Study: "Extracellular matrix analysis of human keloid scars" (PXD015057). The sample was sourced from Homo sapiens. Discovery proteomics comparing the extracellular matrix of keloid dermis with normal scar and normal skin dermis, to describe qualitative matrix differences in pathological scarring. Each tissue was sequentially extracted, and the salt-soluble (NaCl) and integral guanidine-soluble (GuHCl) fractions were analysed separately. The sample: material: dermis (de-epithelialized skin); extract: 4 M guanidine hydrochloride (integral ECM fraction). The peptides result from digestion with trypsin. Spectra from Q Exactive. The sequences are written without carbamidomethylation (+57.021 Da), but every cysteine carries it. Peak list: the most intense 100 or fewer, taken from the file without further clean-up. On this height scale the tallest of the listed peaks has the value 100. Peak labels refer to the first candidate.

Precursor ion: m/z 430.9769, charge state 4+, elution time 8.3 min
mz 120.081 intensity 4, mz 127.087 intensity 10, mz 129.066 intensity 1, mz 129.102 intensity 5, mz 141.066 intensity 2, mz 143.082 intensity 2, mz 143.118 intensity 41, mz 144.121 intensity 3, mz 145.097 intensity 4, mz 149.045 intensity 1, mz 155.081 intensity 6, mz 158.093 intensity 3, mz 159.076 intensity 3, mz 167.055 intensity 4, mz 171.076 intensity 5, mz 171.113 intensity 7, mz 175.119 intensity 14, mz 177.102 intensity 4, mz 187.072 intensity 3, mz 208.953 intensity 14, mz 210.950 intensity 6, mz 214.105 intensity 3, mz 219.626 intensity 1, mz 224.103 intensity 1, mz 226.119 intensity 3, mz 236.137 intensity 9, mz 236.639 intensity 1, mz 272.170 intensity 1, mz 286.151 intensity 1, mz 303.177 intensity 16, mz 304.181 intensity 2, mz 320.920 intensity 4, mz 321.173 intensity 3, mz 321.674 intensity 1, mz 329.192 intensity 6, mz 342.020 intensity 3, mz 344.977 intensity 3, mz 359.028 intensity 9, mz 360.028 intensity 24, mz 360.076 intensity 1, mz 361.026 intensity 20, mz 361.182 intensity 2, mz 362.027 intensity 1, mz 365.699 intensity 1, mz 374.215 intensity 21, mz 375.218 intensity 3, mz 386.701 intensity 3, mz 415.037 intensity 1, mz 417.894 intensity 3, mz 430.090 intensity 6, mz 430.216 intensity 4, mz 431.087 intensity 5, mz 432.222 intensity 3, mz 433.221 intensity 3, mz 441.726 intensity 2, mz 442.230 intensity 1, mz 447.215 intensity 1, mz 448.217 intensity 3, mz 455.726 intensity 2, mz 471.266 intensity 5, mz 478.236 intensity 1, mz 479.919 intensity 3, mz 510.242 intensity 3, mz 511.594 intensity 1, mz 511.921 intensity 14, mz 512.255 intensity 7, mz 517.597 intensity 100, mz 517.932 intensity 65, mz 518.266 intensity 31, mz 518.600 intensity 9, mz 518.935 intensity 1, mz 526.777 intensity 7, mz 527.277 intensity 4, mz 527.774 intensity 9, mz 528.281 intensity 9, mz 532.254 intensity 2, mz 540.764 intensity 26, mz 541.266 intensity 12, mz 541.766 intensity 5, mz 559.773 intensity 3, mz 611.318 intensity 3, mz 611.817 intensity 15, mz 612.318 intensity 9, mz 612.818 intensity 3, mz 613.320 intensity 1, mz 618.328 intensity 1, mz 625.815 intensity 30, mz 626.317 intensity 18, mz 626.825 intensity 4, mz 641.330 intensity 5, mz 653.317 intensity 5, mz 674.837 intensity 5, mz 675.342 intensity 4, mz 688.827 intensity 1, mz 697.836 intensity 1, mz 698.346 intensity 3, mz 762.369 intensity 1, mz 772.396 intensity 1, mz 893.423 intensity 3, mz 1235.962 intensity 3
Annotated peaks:
175.119 y(1)+
303.177 y(3)+
374.215 y(4)+
471.266 y(5)+
236.137 y(5)++
641.330 y(7)+
321.173 y(7)++
441.726 y(10)++
417.894 y(13)+++
479.919 y(15)+++
517.597 y(16)+++
171.113 b(2)+
625.815 b(13)++
158.093 y(1)-NH3+
286.151 y(3)-NH3+
143.118 a(2)+
127.087 int(GP-CO)
129.066 int(GA)
143.082 int(P(ox)G-CO)
155.081 int(GP)
159.076 int(GE-CO)
171.076 int(P(ox)G)
187.072 int(GE)
226.119 int(GPA)
144.121 a(2)+ isotope
236.639 y(5)++ isotope
304.181 y(3)+ isotope
321.674 y(7)++ isotope
375.218 y(4)+ isotope
442.230 y(10)++ isotope
517.932 y(16)+++ isotope
518.266 y(16)+++ 2nd isotope
518.600 y(16)+++ 3rd isotope
626.317 b(13)++ isotope
Proposed sequence: GLP(ox)GERGRP(ox)GAP(ox)GPAGAR [0.65]; or anything else [0.35]
Precursor neutral mass: 1719.878 Da